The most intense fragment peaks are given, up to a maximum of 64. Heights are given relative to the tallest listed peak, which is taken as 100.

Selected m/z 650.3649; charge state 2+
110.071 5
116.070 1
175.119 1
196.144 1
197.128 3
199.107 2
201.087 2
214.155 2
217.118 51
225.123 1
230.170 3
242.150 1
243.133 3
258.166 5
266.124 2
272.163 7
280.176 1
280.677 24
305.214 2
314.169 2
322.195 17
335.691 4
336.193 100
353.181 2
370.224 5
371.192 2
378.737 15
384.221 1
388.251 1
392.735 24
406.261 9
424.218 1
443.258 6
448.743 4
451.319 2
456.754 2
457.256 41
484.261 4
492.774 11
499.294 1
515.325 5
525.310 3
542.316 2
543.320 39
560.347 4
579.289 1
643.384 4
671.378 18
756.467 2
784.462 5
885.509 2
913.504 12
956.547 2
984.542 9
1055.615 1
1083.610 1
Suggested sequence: [TMTpro]-THQIEAVPT
Match confidence: confident
Modifications: a TMTpro tag on the N-terminus
Monoisotopic mass: 1298.7155 Da
Matched intensity: 57%
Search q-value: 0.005
Precursor neutral mass: 1298.715 Da
Cleavage: one end was not made by the enzyme
Stretches of unproven order: P8-T9
Peaks accounted for: 110.071 is imm H; 197.128 is internal-VP; 199.107 is y2-18; 201.087 is internal-EA; 214.155 is internal-QI-28; 217.118 is y2; 225.123 is internal-IE-18; 242.150 is internal-QI; 243.133 is internal-IE; 266.124 is internal-HQ; 305.214 is intact tag; 314.169 is internal-IEA; 353.181 is internal-QIE-18; 371.192 is internal-QIE; 384.221 is b4-17^2; 392.735 is b4^2; 406.261 is b1; 448.743 is b5-17^2; 457.256 is b5^2; 484.261 is b6-17^2; 492.774 is b6^2; 515.325 is a2; 525.310 is b2-18; 543.320 is b2; 643.384 is a3; 671.378 is b3; 756.467 is a4; 784.462 is b4; 885.509 is a5; 913.504 is b5; 956.547 is a6; 984.542 is b6; 1055.615 is a7; 1083.610 is b7

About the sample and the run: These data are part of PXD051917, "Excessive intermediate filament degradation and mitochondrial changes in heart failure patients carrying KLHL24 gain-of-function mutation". The sample under study is from Homo sapiens. Proteins were subjected to digestion with trypsin. Fragmentation was carried out by HCD, with Orbitrap Exploris 480 as the instrument.